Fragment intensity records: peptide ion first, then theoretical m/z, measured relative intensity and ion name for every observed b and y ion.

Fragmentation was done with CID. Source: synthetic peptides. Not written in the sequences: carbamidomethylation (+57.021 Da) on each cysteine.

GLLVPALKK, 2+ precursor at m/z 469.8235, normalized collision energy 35
147.113 <1> [y1],
171.113 <7> [b2],
275.208 <1> [y2],
278.694 <5> [y5^2],
284.197 <41> [b3],
383.265 <18> [b4],
384.771 <33> [y7^2],
441.313 <2> [y8^2],
459.329 <1> [y4],
556.382 <100> [y5],
655.450 <34> [y6],
664.439 <3> [b7],
768.534 <23> [y7],
792.534 <1> [b8]

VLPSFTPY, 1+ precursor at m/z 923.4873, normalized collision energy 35
279.134 <2> [y2],
380.182 <6> [y3],
397.245 <2> [b4],
544.313 <4> [b5],
645.361 <93> [b6],
711.335 <100> [y6],
742.413 <2> [b7],
824.419 <1> [y7]

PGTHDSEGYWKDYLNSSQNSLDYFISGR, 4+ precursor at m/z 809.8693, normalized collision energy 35
232.140 <4> [y2],
290.166 <1> [y5^2],
298.127 <1> [b6^2],
319.172 <22> [y3],
362.648 <1> [b7^2],
371.698 <2> [y6^2],
432.257 <38> [y4],
458.530 <2> [b12^3],
472.691 <4> [b9^2],
485.753 <2> [y8^2],
508.215 <1> [b5],
529.269 <1> [y9^2],
565.731 <7> [b10^2],
579.325 <52> [y5],
586.291 <6> [y10^2],
588.594 <5> [b15^3],
595.247 <2> [b6],
617.604 <4> [b16^3],
629.778 <3> [b11^2],
646.615 <4> [b17^3],
650.320 <4> [y11^2],
687.291 <6> [b12^2],
689.301 <13> [b18^3],
693.836 <3> [y12^2],
703.008 <3> [y18^3],
724.290 <5> [b7],
727.315 <26> [b19^3],
737.352 <6> [y13^2],
742.388 <40> [y6],
756.326 <71> [b20^3],
765.034 <4> [y19^3],
768.823 <9> [b13^2],
781.311 <4> [b8],
794.374 <26> [y14^2],
825.365 <22> [b14^2],
832.363 <50> [b22^3],
838.396 <3> [y21^3],
850.916 <2> [y15^2],
857.415 <75> [y7],
881.410 <8> [y22^3],
882.387 <18> [b15^2],
886.717 <92> [b23^3],
925.903 <35> [b16^2],
932.447 <2> [y16^2],
935.740 <78> [b24^3],
944.374 <6> [b9],
948.763 <4> [y24^3],
969.419 <12> [b17^2],
970.499 <36> [y8],
973.435 <82> [b25^3],
989.961 <5> [y17^2],
994.449 <8> [y25^3],
1002.446 <100> [b26^3],
1021.453 <3> [b27^3],
1033.448 <32> [b18^2],
1047.139 <2> [y27^3],
1054.008 <3> [y18^2],
1057.531 <14> [y9],
1090.469 <14> [b19^2],
1130.454 <3> [b10],
1133.985 <16> [b20^2],
1171.574 <11> [y10],
1190.527 <7> [b21^2],
1248.041 <18> [b22^2],
1299.633 <1> [y11],
1321.612 <4> [y22^2],
1329.573 <11> [b23^2],
1373.576 <1> [b12],
1403.107 <7> [b24^2]

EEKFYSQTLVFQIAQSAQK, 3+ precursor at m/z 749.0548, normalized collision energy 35
259.092 <2> [b2],
275.171 <11> [y2],
346.208 <15> [y3],
373.214 <2> [y7^2],
387.187 <4> [b3],
433.241 <64> [y4],
437.243 <4> [y8^2],
507.232 <2> [b8^2],
510.777 <22> [y9^2],
534.256 <3> [b4],
560.311 <6> [y10^2],
561.299 <50> [y5],
563.774 <11> [b9^2],
613.309 <22> [b10^2],
616.854 <7> [y11^2],
632.336 <100> [y6],
667.377 <3> [y12^2],
686.843 <10> [b11^2],
697.319 <5> [b5],
731.407 <16> [y13^2],
774.923 <3> [y14^2],
784.351 <7> [b6],
807.414 <62> [b13^2],
842.933 <18> [b14^2],
856.454 <9> [y15^2],
873.479 <24> [y8],
906.962 <61> [b15^2],
912.410 <6> [b7],
929.989 <3> [y16^2],
950.478 <25> [b16^2],
985.997 <16> [b17^2],
994.036 <3> [y17^2],
1013.457 <4> [b8],
1020.547 <33> [y9],
1050.026 <71> [b18^2],
1058.557 <1> [y18^2],
1119.616 <11> [y10],
1126.542 <9> [b9],
1225.610 <19> [b10],
1232.700 <1> [y11],
1372.678 <4> [b11],
1500.737 <1> [b12]

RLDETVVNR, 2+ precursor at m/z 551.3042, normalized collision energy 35
175.119 <18> [y1],
270.192 <12> [b2],
289.162 <5> [y2],
385.219 <100> [b3],
388.230 <6> [y3],
416.712 <3> [y7^2],
487.299 <9> [y4],
514.262 <25> [b4],
588.346 <31> [y5],
615.310 <5> [b5],
714.378 <17> [b6],
717.389 <62> [y6],
813.446 <15> [b7],
832.416 <11> [y7],
927.489 <9> [b8],
945.500 <6> [y8]

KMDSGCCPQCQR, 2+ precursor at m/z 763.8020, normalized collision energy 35
260.143 <3> [b2],
303.178 <12> [y2],
375.170 <48> [b3],
424.679 <7> [y6^2],
463.208 <35> [y3],
468.672 <9> [b8^2],
519.223 <12> [b5],
576.721 <4> [y9^2],
591.267 <6> [y4],
634.234 <4> [y10^2],
679.254 <8> [b6],
688.320 <75> [y5],
699.755 <48> [y11^2],
839.284 <38> [b7],
848.350 <63> [y6],
1008.381 <15> [y7],
1064.396 <11> [b9],
1065.402 <52> [y8],
1152.434 <100> [y9],
1224.426 <8> [b10],
1267.461 <53> [y10],
1352.485 <5> [b11],
1398.502 <35> [y11]

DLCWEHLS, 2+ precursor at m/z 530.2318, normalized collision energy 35
219.134 <3> [y2],
229.118 <20> [b2],
356.193 <18> [y3],
389.149 <32> [b3],
416.176 <100> [y6^2],
421.169 <5> [b6^2],
472.718 <11> [y7^2],
477.711 <27> [b7^2],
485.235 <26> [y4],
575.228 <7> [b4],
671.315 <73> [y5],
704.271 <12> [b5],
831.345 <85> [y6],
841.330 <9> [b6],
954.414 <10> [b7]

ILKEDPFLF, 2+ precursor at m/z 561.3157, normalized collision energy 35
166.086 <5> [y1],
227.175 <8> [b2],
279.170 <12> [y2],
355.270 <2> [b3],
422.234 <9> [b7^2],
478.776 <100> [b8^2],
484.313 <3> [b4],
523.292 <15> [y4],
599.340 <17> [b5],
638.318 <3> [y5],
696.393 <2> [b6],
767.361 <3> [y6],
843.461 <37> [b7],
895.456 <35> [y7],
956.545 <35> [b8],
1008.540 <4> [y8]

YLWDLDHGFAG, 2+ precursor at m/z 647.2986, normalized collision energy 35
277.155 <20> [b2],
302.130 <3> [y6^2],
351.166 <2> [y4],
358.672 <3> [y7^2],
416.185 <2> [y8^2],
463.234 <8> [b3],
472.219 <5> [b7^2],
488.225 <10> [y5],
500.730 <8> [b8^2],
509.225 <29> [y9^2],
565.767 <20> [y10^2],
574.264 <24> [b9^2],
578.261 <12> [b4],
603.252 <25> [y6],
609.783 <100> [b10^2],
691.345 <7> [b5],
716.336 <13> [y7],
806.372 <4> [b6],
831.363 <25> [y8],
943.431 <6> [b7],
1000.452 <4> [b8],
1017.442 <89> [y9],
1130.526 <4> [y10],
1147.521 <32> [b9]

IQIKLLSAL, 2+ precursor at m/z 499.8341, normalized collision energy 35
203.139 <5> [y2],
242.150 <44> [b2],
290.171 <9> [y3],
355.234 <13> [b3],
403.255 <3> [y4],
434.287 <32> [b8^2],
443.292 <10> [y8^2],
483.329 <6> [b4],
516.339 <2> [y5],
596.413 <4> [b5],
644.434 <24> [y6],
709.497 <27> [b6],
757.518 <100> [y7],
796.529 <11> [b7],
867.566 <20> [b8],
885.577 <5> [y8]

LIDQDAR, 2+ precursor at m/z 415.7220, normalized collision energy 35
227.175 <27> [b2],
246.156 <13> [y2],
302.638 <2> [y5^2],
342.202 <4> [b3],
359.180 <4> [y6^2],
361.183 <3> [y3],
489.242 <6> [y4],
585.288 <10> [b5],
604.269 <100> [y5],
717.353 <4> [y6]